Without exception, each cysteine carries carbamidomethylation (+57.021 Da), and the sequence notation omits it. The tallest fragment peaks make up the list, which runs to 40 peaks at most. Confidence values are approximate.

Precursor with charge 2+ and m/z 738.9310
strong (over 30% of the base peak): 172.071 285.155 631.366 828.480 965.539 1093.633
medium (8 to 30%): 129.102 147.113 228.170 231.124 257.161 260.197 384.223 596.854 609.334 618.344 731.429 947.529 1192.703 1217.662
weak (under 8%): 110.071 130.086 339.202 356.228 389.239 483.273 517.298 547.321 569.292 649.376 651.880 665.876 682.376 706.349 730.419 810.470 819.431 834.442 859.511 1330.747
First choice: GNIVKHPLTQELK
How sure: 99%
Close rivals: n/a
PTMs: none | Formula: C66H113N19O19 | Precursor mass error: +1.0 ppm | Cleavages seen: 11 of 12 | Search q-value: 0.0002
Matched peaks: 828.48 y7+; 285.16 b3+; 965.54 y8+; 631.37 b6-H2O+; 1093.63 y9+; 172.07 b2+; 947.53 y8-H2O+; 129.10 y1-H2O+; 257.16 a3+; 384.22 b4+; 260.20 y2+; 1192.70 y10+; 147.11 y1+; 609.33 b11++; 1217.66 b11+; 618.34 y5+; 228.17 int. VK; 731.43 y6+; 596.85 y10++; 569.29 int. PLTQE; 483.27 y8++; 649.38 b6+; 130.09 y1-NH3+; 730.42 p-NH3++; 859.51 b8+; 682.38 int. PLTQEL; 1330.75 b12+; 110.07 imm. H; 547.32 y9++; 389.24 y3+; 810.47 y7-H2O+; 665.88 b12++; 517.30 y4+; 356.23 a4+

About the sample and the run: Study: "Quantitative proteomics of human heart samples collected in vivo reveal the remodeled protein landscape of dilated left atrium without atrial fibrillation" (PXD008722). The sample was prepared from Homo sapiens. Experimental condition: material: right atrium biopsy; clinical group: mitral valve regurgitation; fraction: 6. Digested with trypsin. Fragmentation was carried out by HCD, with Q Exactive as the instrument.